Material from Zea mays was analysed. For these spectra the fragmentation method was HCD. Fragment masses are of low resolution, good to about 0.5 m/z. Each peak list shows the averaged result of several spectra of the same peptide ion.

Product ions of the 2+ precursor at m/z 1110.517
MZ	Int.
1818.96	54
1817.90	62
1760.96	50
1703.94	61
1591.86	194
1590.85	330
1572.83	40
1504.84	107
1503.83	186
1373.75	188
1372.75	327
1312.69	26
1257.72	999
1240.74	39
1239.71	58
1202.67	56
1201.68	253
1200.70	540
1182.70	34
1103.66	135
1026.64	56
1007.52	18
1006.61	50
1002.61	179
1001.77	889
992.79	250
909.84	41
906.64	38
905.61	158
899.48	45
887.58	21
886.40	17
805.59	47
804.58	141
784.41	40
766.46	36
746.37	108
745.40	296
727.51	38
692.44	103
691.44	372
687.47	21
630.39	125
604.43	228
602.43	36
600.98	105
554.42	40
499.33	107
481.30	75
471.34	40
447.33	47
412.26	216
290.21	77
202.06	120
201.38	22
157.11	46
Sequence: AM[Oxidation]PSGGLSMDGPPTTLSGTGVDR
Match confidence: 99%
Modifications: oxidation on M2
Calculated monoisotopic mass: 2219.0198 Da
Intensity explained: 80%
Backbone bonds with an ion: 16 of 22
Stretches of unproven order: A1-M2, P3-S4, G18-V21, D22-R23
Peak annotations:
- y1-H2O, 157.11
- y2, 290.21
- b6-H2O, 499.33
- y12++, 600.98
- a7, 602.43
- y6, 604.43
- b7, 630.39
- y7, 691.44
- y7 13C, 692.44
- y8, 804.58
- y8 13C, 805.59
- y9-H2O, 887.58
- y9, 905.61
- y9 13C, 906.64
- y21-H2O++, 992.79
- y21++, 1001.77
- y10, 1006.61
- y10 13C, 1007.52
- y11, 1103.66
- y12-H2O, 1182.70
- y12, 1200.70
- y12 13C, 1201.68
- y13-H2O, 1239.71
- y13, 1257.72
- y14, 1372.75
- y14 13C, 1373.75
- y15, 1503.83
- y15 13C, 1504.84
- y16-H2O, 1572.83
- y16, 1590.85
- y16 13C, 1591.86
- y17, 1703.94
- y18, 1760.96
- y19, 1817.90
- y19 13C, 1818.96